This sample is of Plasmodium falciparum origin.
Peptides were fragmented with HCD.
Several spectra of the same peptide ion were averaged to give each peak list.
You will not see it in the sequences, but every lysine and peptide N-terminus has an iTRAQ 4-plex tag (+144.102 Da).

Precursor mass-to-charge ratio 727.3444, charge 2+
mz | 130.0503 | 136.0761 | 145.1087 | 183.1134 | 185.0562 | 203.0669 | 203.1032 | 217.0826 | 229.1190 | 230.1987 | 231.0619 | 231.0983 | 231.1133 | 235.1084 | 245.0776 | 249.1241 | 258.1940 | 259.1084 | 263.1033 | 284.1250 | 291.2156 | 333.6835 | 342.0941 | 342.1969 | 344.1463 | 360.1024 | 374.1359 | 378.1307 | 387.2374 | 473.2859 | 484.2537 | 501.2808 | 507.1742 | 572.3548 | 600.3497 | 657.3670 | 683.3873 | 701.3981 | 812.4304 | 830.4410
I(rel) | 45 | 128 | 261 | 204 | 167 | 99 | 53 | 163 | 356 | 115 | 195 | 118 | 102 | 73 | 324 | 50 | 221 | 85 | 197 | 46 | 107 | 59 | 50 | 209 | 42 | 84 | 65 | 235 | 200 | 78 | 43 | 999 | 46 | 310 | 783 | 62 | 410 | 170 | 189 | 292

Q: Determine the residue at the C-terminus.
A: That is valine (V).

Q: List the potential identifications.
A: IENVTEFDDEV (99%)

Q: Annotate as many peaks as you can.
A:
- b3, 501.2808
- b4, 600.3497
- b5-H2O, 683.3873
- y2-H2O, 229.1190
- internal DE, 245.0776
- a4, 572.3548
- b6, 830.4410
- tag ion, 145.1087
- internal FDD, 378.1307
- b1, 258.1940
- b2, 387.2374
- internal FD, 263.1033
- internal DD, 231.0619
- b6-H2O, 812.4304
- b5, 701.3981
- internal DE-CO, 217.0826
- internal TE, 231.0983
- a1, 230.1987
- internal DD-CO, 203.0669
- internal DDE, 360.1024
- a3, 473.2859
- internal FD-CO, 235.1084
- internal TE-CO, 203.1032
- internal DDE-H2O, 342.0941
- internal EFDD, 507.1742
- b3-NH3, 484.2537
- y3-H2O, 344.1463